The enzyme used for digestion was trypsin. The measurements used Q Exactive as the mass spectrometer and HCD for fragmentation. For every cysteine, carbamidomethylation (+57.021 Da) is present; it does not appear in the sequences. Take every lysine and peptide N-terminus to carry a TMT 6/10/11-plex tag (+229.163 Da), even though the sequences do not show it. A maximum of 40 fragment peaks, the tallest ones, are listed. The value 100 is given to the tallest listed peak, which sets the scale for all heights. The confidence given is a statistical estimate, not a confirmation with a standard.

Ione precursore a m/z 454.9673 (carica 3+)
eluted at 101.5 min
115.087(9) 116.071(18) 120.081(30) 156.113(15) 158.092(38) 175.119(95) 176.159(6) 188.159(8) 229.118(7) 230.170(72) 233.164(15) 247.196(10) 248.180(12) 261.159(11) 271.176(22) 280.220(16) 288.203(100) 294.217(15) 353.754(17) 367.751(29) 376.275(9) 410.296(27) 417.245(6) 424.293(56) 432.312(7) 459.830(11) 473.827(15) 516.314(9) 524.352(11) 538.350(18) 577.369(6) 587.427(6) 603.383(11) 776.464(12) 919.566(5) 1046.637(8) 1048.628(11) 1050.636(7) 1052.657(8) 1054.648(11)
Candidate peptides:
- KFLVELR | 99%
Mods: only the fixed ones; Matched intensity: 70%; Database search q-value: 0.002; Order taken from the database: none
Peak labels: y1 175.119 | y2 288.203 | y3 417.245 | y4 516.314 | y6 776.464 | b1 587.427 | b1²⁺ 294.217 | b2²⁺ 367.751 | b3²⁺ 424.293 | b4²⁺ 473.827 | b5²⁺ 538.350 | y1-NH3 158.092 | y2-NH3 271.176 | int VE 229.118 | int FL-CO 233.164 | int FL 261.159 | F immonium 120.081 | intact tag 230.170